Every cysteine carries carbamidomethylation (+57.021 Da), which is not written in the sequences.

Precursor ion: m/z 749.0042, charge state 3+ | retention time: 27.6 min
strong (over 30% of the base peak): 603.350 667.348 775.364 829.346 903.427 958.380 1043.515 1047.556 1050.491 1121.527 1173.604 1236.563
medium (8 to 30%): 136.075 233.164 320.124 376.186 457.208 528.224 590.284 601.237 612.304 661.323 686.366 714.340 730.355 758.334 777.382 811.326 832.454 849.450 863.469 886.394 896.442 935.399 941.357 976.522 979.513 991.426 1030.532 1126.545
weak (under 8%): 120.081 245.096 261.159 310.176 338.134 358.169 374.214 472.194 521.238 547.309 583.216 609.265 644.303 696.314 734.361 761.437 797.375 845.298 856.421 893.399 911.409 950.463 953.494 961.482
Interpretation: YGHNEIDEPM[+15.9949]FTQPLM[+15.9949]YK - 99%
Mods: oxidation on M10 and oxidation on M16 | Molecular formula: C100H145N23O32S2 | Theoretical neutral mass: 2243.9867 Da | Explained intensity: 35% | Backbone bonds with an ion: 10 of 17 | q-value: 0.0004
Peak labels: 120.081 imm(F) | 136.075 imm(Y) | 310.176 y2 | 457.208 y3 | 472.194 b4 | 528.224 b9^2+ | 583.216 b5-18 | 601.237 b5 | 603.350 y5-64 | 644.303 y10^2+ | 667.348 y5 | 696.314 b6-18 | 811.326 b7-18 | 829.346 b7 | 832.454 y7-64 | 886.394 b15-17^2+ | 896.442 y7 | 941.357 b8-17 | 958.380 b8 | 1043.515 y8

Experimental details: Sample origin: Polytomella sp. SAG 198.80. Experimental condition: strain: SAG 198.80; material: cells; medium: HBP medium with butyrate (1 gC/L); time: exponential growth phase. The sample was digested using trypsin. Spectra were acquired on Q Exactive HF.